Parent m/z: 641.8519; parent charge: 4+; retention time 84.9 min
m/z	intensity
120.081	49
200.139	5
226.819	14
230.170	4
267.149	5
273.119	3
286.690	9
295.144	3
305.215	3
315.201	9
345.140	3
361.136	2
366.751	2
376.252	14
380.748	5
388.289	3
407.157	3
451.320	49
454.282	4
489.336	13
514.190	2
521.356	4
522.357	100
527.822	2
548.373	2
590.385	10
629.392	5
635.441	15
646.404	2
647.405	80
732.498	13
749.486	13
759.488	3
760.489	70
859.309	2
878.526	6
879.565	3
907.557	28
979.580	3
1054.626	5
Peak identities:
451.320 y1
522.357 y2
635.441 y3
749.486 y4
878.526 y5
979.580 y6
376.252 b1
489.336 b2
590.385 b3
647.405 b4
760.489 b5
907.557 b6
1054.626 b7
629.392 b4-H2O
732.498 a5
879.565 a6
267.149 internal-FF-CO
273.119 internal-TGN
295.144 internal-FF
345.140 internal-NTE
361.136 internal-GSDT
407.157 internal-FGSD
120.081 immonium F
305.215 tag ion
Proposed peptide: (tmtpro)-AITGIFFGSDTGNTENIAK(tmtpro)
Match probability: 99%
Modified residues: a TMTpro tag on the N-terminus and a TMTpro tag on K19
Chemical formula: C102[13C]14H184N24[15N]4O36
Calculated mass: 2563.3779 Da
Precursor error: +0.2 ppm
Bond coverage: 13 of 18
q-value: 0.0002

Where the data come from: Cleaved with trypsin. Which instrument? Orbitrap Fusion Lumos.